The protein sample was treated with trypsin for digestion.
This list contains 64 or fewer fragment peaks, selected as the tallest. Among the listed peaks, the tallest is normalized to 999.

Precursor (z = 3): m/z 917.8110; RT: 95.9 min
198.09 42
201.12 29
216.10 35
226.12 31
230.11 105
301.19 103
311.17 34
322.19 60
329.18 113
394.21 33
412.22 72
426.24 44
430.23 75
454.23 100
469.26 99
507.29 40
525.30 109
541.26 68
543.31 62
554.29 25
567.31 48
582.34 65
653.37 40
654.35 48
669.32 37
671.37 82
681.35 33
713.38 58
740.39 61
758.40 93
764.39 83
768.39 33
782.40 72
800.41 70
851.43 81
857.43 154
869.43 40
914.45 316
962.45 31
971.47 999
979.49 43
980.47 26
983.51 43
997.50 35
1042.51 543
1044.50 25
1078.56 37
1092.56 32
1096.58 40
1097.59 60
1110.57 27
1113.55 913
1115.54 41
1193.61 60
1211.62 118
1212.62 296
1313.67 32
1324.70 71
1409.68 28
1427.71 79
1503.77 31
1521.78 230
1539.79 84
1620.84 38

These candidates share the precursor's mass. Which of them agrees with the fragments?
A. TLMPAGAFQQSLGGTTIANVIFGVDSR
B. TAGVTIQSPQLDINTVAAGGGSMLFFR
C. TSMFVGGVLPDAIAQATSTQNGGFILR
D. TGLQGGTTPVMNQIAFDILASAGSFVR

B, TAGVTIQSPQLDINTVAAGGGSMLFFR. Matching b and y ions: 0 for A, 23 for B, 2 for C and 0 for D.

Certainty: very high
Matched peaks:
322.19 y2
469.26 y3
582.34 y4
713.38 y5
800.41 y6
857.43 y7
914.45 y8
971.47 y9
1042.51 y10
1113.55 y11
1212.62 y12
1313.67 y13
1427.71 y14
230.11 b3
329.18 b4
430.23 b5
543.31 b6
671.37 b7
758.40 b8
983.51 b10
1211.62 b12
1324.70 b13
1539.79 b15
782.40 y6-H2O
311.17 b4-H2O
412.22 b5-H2O
525.30 b6-H2O
653.37 b7-H2O
740.39 b8-H2O
1193.61 b12-H2O
1521.78 b15-H2O
1620.84 b16-H2O
301.19 a4
198.09 internal QS-H2O
201.12 internal VT
216.10 internal QS
226.12 internal PQ
454.23 internal PQLD
567.31 internal PQLDI
681.35 internal PQLDIN